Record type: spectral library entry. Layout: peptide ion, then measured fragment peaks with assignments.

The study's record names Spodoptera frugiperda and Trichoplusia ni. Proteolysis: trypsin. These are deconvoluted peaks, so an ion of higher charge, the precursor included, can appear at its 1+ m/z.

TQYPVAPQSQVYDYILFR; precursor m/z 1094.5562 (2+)
110.0714[3.6],115.0869[3.5],119.0818[11.2],120.0808[3.9] "Imm-F",
129.1024[7.4],136.0756[10.4] "Imm-Y",141.1022[4.3] "int AP-CO",147.1127[4.9],
169.0973[5.2] "int AP",169.1335[18.5] "int PV-CO",175.1191[10.2] "y1",183.1492[6.2],
186.1236[26.8],195.0761[7.4],197.1284[19.9] "int PV",212.1025[5.8] "b2-H2O",
214.1187[9.7],226.1186[14.1] "int PQ",230.1134[62.5] "b2",233.1280[4.0] "int YP-CO",
259.0928[4.5],261.1238[7.1] "int YP",268.1654[21.7] "int PVA",307.1433[12.5],
326.1691[6.2],360.1917[7.1] "int YPV",393.1764[13.9] "b3",403.2343[3.4],
416.1297[10.1],418.2302[5.3],430.1917[3.5],431.2299[7.2] "int YPVA",
435.2725[7.0] "y3",463.2330[11.9],497.2732[3.5],515.1991[11.5],
525.2645[3.7],540.2802[3.8] "int PQSQV",548.3591[3.5] "y4",576.3189[5.8],
586.2328[16.0],639.2501[3.8],657.2668[10.7],660.3372[3.4] "b6",
711.4188[26.2] "y5",753.2877[3.7],790.4122[7.1],804.3574[5.9],
826.4490[4.6] "y6",853.3621[4.7],903.4950[7.6],967.3940[3.7],
989.5089[14.8] "y7",1066.4724[4.4],1088.5814[7.8] "y8",1216.6292[6.0] "y9",
1232.6589[8.8],1276.6165[11.3],1303.6683[17.7] "y10",1528.7784[100.0] "y12",
1599.8152[23.5] "y13",1698.8877[4.0] "y14",1795.9426[19.2] "y15",1835.8245[4.7]
Confidence in the match: secure

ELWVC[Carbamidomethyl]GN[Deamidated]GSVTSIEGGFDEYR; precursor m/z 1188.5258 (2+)
120.0809[5.5] "Imm-F",130.0649[3.6],132.0806[2.8],133.0432[4.0] "Imm-C(cam)",
136.0757[1.7] "Imm-Y",159.0917[100.0] "Imm-W",169.0973[1.5] "int SV-H2O",175.1191[13.5] "y1",
177.1025[2.7],187.0867[13.1],187.1075[3.0] "int SV",197.1284[2.8],
215.1392[9.5] "a2",218.0590[3.1] "int C[Carbamidomethyl]G",225.1234[3.4] "b2-H2O",241.1340[3.5],
243.1343[16.1] "b2",258.1608[14.1] "int WV-CO",260.1064[4.4] "int VC[Carbamidomethyl]",284.1250[2.7],
286.1558[4.6] "int WV",300.1711[1.5] "int LW",312.1551[1.7],338.1828[20.0] "y2",
367.1978[1.7],383.2088[3.7],384.1933[3.7],390.1082[5.7] "int C[Carbamidomethyl]GN[Deamidated]G",
411.2031[23.7] "b3-H2O",429.2133[30.0] "b3",446.1858[2.9] "int WVC[Carbamidomethyl]",458.2615[4.7],
459.1304[1.7],467.2250[15.6] "y3",477.1430[2.3],482.2764[2.7],
510.2756[5.1] "b4-H2O",528.2823[7.6] "b4",530.2044[1.6],558.1982[2.7],
582.2527[6.2] "y4",614.3250[1.8],729.3251[1.5] "y5",786.3394[7.3] "y6",
843.3622[38.3] "y7",954.3992[4.9] "y8-H2O",972.4027[24.9] "y8",1085.5007[8.9] "y9",
1172.5209[21.8] "y10",1221.6431[1.6],1273.5721[33.9] "y11",1372.6383[11.9] "y12",
1459.6737[11.5] "y13",1498.6884[1.4] "y14-H2O",1516.6945[32.8] "y14",1631.7166[11.8] "y15",
1688.7388[29.6] "y16",1718.7861[1.5],1831.7574[4.4] "y17-NH3",1848.7723[13.0] "y17",
1849.7437[8.7],1850.7883[4.1],1947.8130[2.9],1948.8495[3.7]
Confidence in the match: secure

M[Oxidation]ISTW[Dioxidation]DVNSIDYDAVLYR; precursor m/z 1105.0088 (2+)
124.1120[4.7],130.0320[4.6],136.0755[4.4] "Imm-Y",141.1021[4.8],
146.0597[2.5],148.0423[3.6],152.1068[2.5],158.0921[3.1] "y1-NH3",
169.1333[38.1],171.0762[4.1] "int ST-H2O",174.0547[9.2],175.1187[29.4] "y1",
189.0867[4.7] "int ST",191.0813[3.1],197.1282[12.4] "b2-CH4SO",202.0497[5.3],
233.1315[100.0] "a2",256.1280[3.3],261.1261[46.9] "b2",266.1492[2.9],
284.1603[10.3] "b3-CH4SO",320.1236[2.6] "int TW[Dioxidation]",321.1555[5.6] "y2-NH3",330.1473[5.8] "b3-H2O",
334.1027[11.3] "int W[Dioxidation]D",338.1814[20.5] "y2",348.1574[17.3] "b3",367.1971[2.6],
389.1449[6.0] "int STW[Dioxidation]-H2O",405.1756[2.6],407.1555[4.1] "int STW[Dioxidation]",413.1836[2.5],
431.1955[4.0] "b4-H2O",433.1695[2.8] "int W[Dioxidation]DV",434.2396[4.1] "y3-NH3",435.1496[7.5] "int TW[Dioxidation]D",
451.2656[30.0] "y3",465.1598[2.9] "int DYDA",486.1569[4.8],504.1700[4.5],
522.1819[17.7] "int STW[Dioxidation]D",550.3336[9.9] "y4",564.2292[2.5],593.2556[4.1],
603.2401[3.2],621.2587[4.1],621.3700[53.9] "y5",645.2487[4.6],
718.2881[2.6],736.3989[11.9] "y6",782.2979[4.0] "b6",899.4612[36.2] "y7",
1014.4871[36.5] "y8",1127.5710[14.8] "y9",1214.6041[25.3] "y10",1311.6217[10.7] "y11-NH3",
1328.6461[42.1] "y11",1427.7130[15.1] "y12",1542.7400[11.9] "y13",1743.7812[6.8] "y14-NH3",
1760.8065[3.0] "y14",1861.8597[6.4] "y15",1948.8960[8.6] "y16",1950.8740[2.5]
Confidence in the match: probable